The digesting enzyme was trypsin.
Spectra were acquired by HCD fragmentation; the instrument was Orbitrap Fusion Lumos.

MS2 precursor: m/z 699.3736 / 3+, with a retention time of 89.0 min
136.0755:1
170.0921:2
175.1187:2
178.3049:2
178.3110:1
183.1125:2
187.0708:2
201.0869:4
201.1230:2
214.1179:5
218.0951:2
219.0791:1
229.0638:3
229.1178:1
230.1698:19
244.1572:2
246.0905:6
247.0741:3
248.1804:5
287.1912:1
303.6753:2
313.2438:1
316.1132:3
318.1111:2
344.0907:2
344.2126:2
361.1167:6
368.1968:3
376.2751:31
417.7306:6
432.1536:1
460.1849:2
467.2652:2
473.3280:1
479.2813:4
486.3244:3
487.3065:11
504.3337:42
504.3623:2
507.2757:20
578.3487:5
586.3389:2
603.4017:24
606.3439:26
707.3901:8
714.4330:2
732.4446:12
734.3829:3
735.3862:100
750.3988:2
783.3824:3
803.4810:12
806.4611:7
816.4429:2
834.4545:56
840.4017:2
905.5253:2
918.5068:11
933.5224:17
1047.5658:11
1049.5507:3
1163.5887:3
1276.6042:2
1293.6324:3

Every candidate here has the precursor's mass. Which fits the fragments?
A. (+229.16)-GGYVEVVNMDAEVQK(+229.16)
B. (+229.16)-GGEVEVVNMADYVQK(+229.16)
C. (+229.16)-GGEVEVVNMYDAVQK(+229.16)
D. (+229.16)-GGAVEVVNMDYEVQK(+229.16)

Choice A, (+229.16)-GGYVEVVNMDAEVQK(+229.16). A count of matched b and y ions gives 17 for A, 5 for B, 5 for C and 6 for D.

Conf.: high, 99%
Explained peaks: {"y1 +K(+229.16)": 376.2751, "y2 +Q": 504.3337, "y3 +V": 603.4017, "y4 +E": 732.4446, "y5 +A": 803.4810, "y6 +D": 918.5068, "y7 +M": 1049.5507, "y8 +N": 1163.5887, "b1 +(+229.16)-G": 287.1912, "b2 +G": 344.2126, "b3 +Y": 507.2757, "b4 +V": 606.3439, "b5 +E": 735.3862, "b6 +V": 834.4545, "b7 +V": 933.5224, "b8 +N": 1047.5658, "b10 +MD": 1293.6324, "y2-H2O": 486.3244, "y2-NH3": 487.3065, "y2-NH3^2": 244.1572, "y4-H2O": 714.4330, "b6-H2O": 816.4429, "b10-NH3": 1276.6042, "a3": 479.2813, "a4": 578.3487, "a5": 707.3901, "a6": 806.4611, "a7": 905.5253, "internal-DA": 187.0708, "internal-AE": 201.0869, "internal-VE-CO": 201.1230, "internal-VN": 214.1179, "internal-NM-CO": 218.0951, "internal-MD-CO": 219.0791, "internal-VE": 229.1178, "internal-NM": 246.0905, "internal-MD": 247.0741, "internal-DAE": 316.1132, "internal-MDA": 318.1111, "internal-NMD": 361.1167, "internal-NMDA": 432.1536, "internal-VNMD": 460.1849, "immonium Y": 136.0755, "whole tag": 230.1698}